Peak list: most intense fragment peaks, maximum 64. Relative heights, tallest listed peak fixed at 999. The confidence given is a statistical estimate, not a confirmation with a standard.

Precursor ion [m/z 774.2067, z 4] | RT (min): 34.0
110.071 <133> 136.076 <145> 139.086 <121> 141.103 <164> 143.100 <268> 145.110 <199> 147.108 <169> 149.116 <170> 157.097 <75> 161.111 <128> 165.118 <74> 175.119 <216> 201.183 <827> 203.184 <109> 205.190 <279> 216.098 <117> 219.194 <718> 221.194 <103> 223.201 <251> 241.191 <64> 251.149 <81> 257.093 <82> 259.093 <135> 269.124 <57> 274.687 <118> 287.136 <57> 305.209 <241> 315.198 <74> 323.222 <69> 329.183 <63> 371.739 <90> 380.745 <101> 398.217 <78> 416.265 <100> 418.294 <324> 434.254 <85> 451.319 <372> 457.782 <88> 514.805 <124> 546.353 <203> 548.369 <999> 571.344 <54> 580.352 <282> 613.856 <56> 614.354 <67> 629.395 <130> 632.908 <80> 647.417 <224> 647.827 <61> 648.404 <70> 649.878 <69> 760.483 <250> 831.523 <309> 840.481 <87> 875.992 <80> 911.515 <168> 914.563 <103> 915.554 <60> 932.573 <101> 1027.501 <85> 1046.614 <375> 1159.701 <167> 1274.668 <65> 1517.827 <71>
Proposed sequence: (itraq8)-LQTLATNLLAADNADK(itraq8)GNLPK(itraq8)
Reliability: 99%
Mods: an iTRAQ 8-plex tag on the N-terminus, an iTRAQ 8-plex tag on K16 and an iTRAQ 8-plex tag on K21 | Molecular formula: C115[13C]21H233N36[15N]3O41 | Mass error: +0.5 ppm | Matched intensity: 40% | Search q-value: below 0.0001 | Precursor neutral mass: 3092.798 Da
Explained peaks: y1 451.319 | y2 548.369 | y2++ 274.687 | y6++ 632.908 | y10++ 840.481 | y11++ 875.992 | y12++ 911.515 | b1 418.294 | b2 546.353 | b4 760.483 | b5 831.523 | b6 932.573 | b7 1046.614 | b8 1159.701 | b3-H2O 629.395 | b6-H2O 914.563 | b6-NH3 915.554 | int(ATN-H2O) 269.124 | int(ATN) 287.136 | int(TNL) 329.183 | cleaved tag 305.209

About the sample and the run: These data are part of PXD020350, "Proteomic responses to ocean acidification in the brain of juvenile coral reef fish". Sample source (organism): Acanthochromis polyacanthus. Sample conditions: material: whole brain; time: juvenile, 5 weeks old; extract: protein, tryptic peptides, SCX fractionated; mixed channels: control and elevated CO2 (short-term, long-term, inter-generational) for sensitive and tolerant parental phenotypes. The proteins were cleaved with trypsin. For these measurements the instrument was Q Exactive HF.